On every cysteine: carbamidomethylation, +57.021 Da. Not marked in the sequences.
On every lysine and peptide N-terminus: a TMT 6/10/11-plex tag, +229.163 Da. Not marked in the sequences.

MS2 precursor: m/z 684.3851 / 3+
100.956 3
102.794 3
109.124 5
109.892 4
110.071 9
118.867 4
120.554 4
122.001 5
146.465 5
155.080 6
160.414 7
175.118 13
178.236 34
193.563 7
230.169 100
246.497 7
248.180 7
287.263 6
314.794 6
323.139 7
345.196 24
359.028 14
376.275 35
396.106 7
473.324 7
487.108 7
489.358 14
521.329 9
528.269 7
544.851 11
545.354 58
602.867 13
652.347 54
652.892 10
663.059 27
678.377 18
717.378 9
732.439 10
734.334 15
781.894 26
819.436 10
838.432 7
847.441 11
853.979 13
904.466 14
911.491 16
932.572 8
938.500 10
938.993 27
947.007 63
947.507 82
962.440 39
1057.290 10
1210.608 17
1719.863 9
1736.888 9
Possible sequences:
#1 DNSGMIDKNELK (confidence 99%)
Theoretical neutral mass: 2050.1337 Da
Mass error: -0.1 ppm
Matched intensity: 40%
Cleavages seen: 8 of 11
Neutral mass: 2050.133 Da
Ions assigned: 230.17 [intact tag] | 345.20 [b1] | 376.28 [y1] | 489.36 [y2] | 545.35 [y5++] | 602.87 [y6++] | 678.38 [parent-H2O+++] | 717.38 [b9++] | 732.44 [y4] | 734.33 [b5] | 781.89 [b10++] | 838.43 [b11++] | 853.98 [y11++] | 962.44 [b7]

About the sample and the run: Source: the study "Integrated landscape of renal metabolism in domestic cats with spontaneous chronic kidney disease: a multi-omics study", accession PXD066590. Sample organism: Felis catus. Recorded for this sample: material: kidney cortex. The digesting enzyme was trypsin. Which instrument? Orbitrap Fusion Lumos.